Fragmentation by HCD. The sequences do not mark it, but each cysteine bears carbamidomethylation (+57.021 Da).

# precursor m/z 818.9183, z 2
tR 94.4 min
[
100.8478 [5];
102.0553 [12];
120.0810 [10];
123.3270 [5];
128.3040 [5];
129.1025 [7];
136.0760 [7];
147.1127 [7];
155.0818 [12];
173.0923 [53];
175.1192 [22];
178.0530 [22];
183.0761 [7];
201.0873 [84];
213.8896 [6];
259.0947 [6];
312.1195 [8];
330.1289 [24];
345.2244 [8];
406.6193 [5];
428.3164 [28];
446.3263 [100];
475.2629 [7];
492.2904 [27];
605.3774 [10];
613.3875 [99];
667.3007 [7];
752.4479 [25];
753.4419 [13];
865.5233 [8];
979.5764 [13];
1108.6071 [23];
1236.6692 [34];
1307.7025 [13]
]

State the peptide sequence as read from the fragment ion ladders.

Precursor m/z 818.9183 at 2+ works out to 1635.822 Da neutral mass.

The y ladder begins at 19.018 (water plus a proton) and is read from the C-terminus:
y1 175.1192: +156.1014 = R
y3 345.2244: +170.1052 = perhaps A + V, or G + L/I (order unknown)
y4 492.2904: +147.0660 = F
y5 605.3774: +113.0870 = L/I
y6 752.4479: +147.0705 = F
y7 865.5233: +113.0754 = L/I
y8 979.5764: +114.0531 = N
y9 1108.6071: +129.0307 = E
y(n) 1236.6692: +128.0621 = perhaps Q, or A + G (order unknown)
y(n) 1307.7025: +71.0333 = A
What remains between the final y ion and the whole peptide (MH+)? 329.13 = unidentified residues

b series, N-terminal residue first, counted from a proton (1.007):
b2 201.0873: +200.0800 = perhaps A + E (order unknown)
b3 330.1289: +129.0416 = E

These steps get as far as [200.0800 Da]EA[128.0621 Da]ENLFLF[170.1052 Da]R, leaving the gaps open. I and L are not distinguished.

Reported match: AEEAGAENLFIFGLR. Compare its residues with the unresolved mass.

AE weighs 200.080, for the gap of 200.0800.
GA weighs 128.059, for the gap of 128.0621.
GL weighs 170.106, for the gap of 170.1052.
Total: 1635.826 Da calculated, 1635.822 Da from the precursor.

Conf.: near certain
Peak assignments:
  175.12 y(1)
  345.22 y(3)
  492.29 y(4)
  605.38 y(5)
  752.45 y(6)
  865.52 y(7)
  979.58 y(8)
  1108.61 y(9)
  1236.67 y(11)
  1307.70 y(12)
  201.09 b(2)
  330.13 b(3)
  475.26 y(4)-NH3
  183.08 b(2)-H2O
  312.12 b(3)-H2O
  173.09 a(2)
  102.06 imm. E
  120.08 imm. F